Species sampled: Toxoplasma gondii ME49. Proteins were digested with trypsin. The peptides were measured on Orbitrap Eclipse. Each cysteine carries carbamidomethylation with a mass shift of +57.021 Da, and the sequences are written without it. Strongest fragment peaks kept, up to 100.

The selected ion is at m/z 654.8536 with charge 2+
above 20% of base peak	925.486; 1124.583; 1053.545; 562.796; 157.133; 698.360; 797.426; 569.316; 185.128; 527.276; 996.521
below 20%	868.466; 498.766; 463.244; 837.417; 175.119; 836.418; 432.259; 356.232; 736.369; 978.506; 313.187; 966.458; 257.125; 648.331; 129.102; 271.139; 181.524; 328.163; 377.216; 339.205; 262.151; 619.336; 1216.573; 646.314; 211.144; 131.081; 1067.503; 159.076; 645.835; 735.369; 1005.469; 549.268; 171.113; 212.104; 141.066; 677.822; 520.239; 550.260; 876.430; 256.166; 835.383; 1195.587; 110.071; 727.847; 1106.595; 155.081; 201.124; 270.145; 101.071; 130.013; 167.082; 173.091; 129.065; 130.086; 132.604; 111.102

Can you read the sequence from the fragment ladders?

The neutral mass of the precursor (m/z 654.8536, 2+) is 1307.693 Da.

The y-ion series, read from the C-terminus, with a start of 19.018 (water plus a proton):
y1 175.119: +156.101 = R
y ion 432.259: +257.140 = a gap consistent with E + K, or R + T
y ion 569.316: +137.057 = H
y ion 698.360: +129.044 = E
y ion 797.426: +99.066 = V
y ion 868.466: +71.040 = A
y ion 925.486: +57.020 = G
y ion 996.521: +71.035 = A
y ion 1053.545: +57.024 = G
y ion 1124.583: +71.038 = A
Step from the last y ion to MH+: 184.12 = a gap consistent with A + L/I

The b ladder begins at 1.007 (a proton) and is read from the N-terminus:
b2 185.128: +184.121 = a gap consistent with A + L/I
b3 256.166: +71.038 = A
b4 313.187: +57.021 = G

These steps get as far as (184.121 Da)AGAGAVEH(257.140 Da)R, leaving the gaps open.

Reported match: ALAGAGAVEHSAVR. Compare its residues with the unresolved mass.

184.121 Da is AL, whose residues add up to 184.121.
257.140 Da is SAV, whose residues add up to 257.138.
Whole peptide: calculated 1307.695 Da, measured 1307.693.

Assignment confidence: 99%
Peak identities: 925.486 = y9+, 1124.583 = y12+, 1053.545 = y11+, 562.796 = y12++, 157.133 = a2+, 698.360 = y6+, 797.426 = y7+, 569.316 = y5+, 185.128 = b2+, 527.276 = y11++, 996.521 = y10+, 868.466 = y8+, 498.766 = y10++, 463.244 = y9++, 175.119 = y1+, 432.259 = y4+, 978.506 = y10-H2O+, 313.187 = b4+, 257.125 = internal AGAG, 619.336 = y13++, 131.081 = internal SA-CO, 159.076 = internal SA, 171.113 = internal AV, 141.066 = internal SA-H2O, 256.166 = b3+, 110.071 = H immonium, 101.071 = internal AG-CO, 129.065 = internal AG